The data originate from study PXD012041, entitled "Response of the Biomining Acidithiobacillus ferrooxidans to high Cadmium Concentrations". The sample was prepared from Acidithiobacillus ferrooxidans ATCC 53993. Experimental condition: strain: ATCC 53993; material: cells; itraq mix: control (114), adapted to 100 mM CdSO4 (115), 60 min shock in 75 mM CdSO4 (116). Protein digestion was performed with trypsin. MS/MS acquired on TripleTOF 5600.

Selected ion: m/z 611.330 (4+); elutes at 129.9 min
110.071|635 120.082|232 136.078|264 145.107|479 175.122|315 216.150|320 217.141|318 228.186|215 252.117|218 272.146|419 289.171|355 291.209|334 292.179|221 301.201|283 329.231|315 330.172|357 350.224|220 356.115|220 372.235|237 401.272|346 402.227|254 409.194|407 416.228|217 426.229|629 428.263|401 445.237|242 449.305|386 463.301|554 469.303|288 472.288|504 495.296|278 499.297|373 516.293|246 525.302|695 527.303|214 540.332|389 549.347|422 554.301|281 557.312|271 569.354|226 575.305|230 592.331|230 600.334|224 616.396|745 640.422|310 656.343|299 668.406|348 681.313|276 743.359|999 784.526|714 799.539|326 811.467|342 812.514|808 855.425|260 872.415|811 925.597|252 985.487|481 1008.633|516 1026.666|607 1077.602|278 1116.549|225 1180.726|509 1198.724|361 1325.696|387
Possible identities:
1) [+144.1021]-AAGK[+144.1021]PVITATQMLESMVHNR - 0.99
Calculated mass: 2441.3127 Da; From protein: Pyruvate kinase (pyk, B7JBQ7); Organism: Acidithiobacillus ferrooxidans; Stretches of unproven order: A2-K4, P5-V6, S15-H18
Peak assignments:
110.071|635 [imm(H)] 120.082|232 [unknown] 136.078|264 [unknown] 145.107|479 [whole tag] 175.122|315 [y(1)] 216.150|320 [b(1)] 217.141|318 [unknown] 228.186|215 [unknown] 252.117|218 [unknown] 272.146|419 [unknown] 289.171|355 [unknown] 291.209|334 [unknown] 292.179|221 [unknown] 301.201|283 [unknown] 329.231|315 [unknown] 330.172|357 [unknown] 350.224|220 [unknown] 356.115|220 [unknown] 372.235|237 [unknown] 401.272|346 [unknown] 402.227|254 [unknown] 409.194|407 [y(3)-NH3] 416.228|217 [unknown] 426.229|629 [unknown] 428.263|401 [unknown] 445.237|242 [unknown] 449.305|386 [unknown] 463.301|554 [b(7) 2+] 469.303|288 [unknown] 472.288|504 [unknown] 495.296|278 [unknown] 499.297|373 [unknown] 516.293|246 [unknown] 525.302|695 [unknown] 527.303|214 [unknown] 540.332|389 [unknown] 549.347|422 [b(9) 2+] 554.301|281 [unknown] 557.312|271 [unknown] 569.354|226 [unknown] 575.305|230 [unknown] 592.331|230 [unknown] 600.334|224 [unknown] 616.396|745 [b(4)] 640.422|310 [unknown] 656.343|299 [unknown] 668.406|348 [unknown] 681.313|276 [unknown] 743.359|999 [y(6)] 784.526|714 [a(6)] 799.539|326 [unknown] 811.467|342 [unknown] 812.514|808 [b(6)] 855.425|260 [unknown] 872.415|811 [y(7)] 925.597|252 [b(7)] 985.487|481 [y(8)] 1008.633|516 [b(8)-H2O] 1026.666|607 [b(8)] 1077.602|278 [b(18) 2+] 1116.549|225 [y(9)] 1180.726|509 [b(10)-H2O] 1198.724|361 [b(10)] 1325.696|387 [unknown]